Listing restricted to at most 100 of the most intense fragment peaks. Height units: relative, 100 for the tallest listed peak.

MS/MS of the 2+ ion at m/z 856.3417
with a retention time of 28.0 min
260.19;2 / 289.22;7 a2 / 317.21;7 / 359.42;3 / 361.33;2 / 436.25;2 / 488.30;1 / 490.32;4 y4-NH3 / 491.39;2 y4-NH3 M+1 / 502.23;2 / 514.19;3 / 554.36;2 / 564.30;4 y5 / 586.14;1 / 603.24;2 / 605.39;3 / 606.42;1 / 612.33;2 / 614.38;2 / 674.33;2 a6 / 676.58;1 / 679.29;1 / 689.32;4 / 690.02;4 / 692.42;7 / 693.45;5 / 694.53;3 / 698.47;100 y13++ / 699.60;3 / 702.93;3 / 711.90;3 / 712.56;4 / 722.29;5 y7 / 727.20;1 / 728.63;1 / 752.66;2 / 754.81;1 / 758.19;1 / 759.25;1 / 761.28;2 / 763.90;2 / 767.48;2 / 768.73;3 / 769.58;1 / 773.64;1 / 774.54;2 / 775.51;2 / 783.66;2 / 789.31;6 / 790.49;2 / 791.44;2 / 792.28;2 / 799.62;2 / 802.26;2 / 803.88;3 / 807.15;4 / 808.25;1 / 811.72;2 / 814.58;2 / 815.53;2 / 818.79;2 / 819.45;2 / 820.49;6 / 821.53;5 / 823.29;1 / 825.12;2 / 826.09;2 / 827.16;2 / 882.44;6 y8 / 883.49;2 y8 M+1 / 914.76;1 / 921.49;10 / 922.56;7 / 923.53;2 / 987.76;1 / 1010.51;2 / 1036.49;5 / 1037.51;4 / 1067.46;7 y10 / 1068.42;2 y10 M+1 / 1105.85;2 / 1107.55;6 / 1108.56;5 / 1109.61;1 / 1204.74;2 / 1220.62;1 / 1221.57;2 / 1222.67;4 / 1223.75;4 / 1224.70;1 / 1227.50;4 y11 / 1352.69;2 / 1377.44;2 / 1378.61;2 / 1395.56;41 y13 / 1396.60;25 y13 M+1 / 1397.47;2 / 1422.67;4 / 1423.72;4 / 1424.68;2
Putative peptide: [Carbamidomethyl]-C[Carbamidomethyl]VPAC[Carbamidomethyl]GQC[Carbamidomethyl]GTGATC[Carbamidomethyl]R
How sure: 75%
Observed mass: 1710.669 Da

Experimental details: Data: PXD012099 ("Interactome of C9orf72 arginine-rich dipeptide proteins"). The sample comes from Drosophila melanogaster. Sample details: material: brain (adult neurons); genotype: elavGS-driven polyPR (90-100 repeats) with GSTAP tag; treatment: bait: polyPR; extract: tandem affinity purification (GSTAP). The proteins underwent trypsin digestion. How were the spectra acquired? On LTQ Orbitrap Velos, using CID. Fragment masses are of low resolution, good to about 0.5 m/z.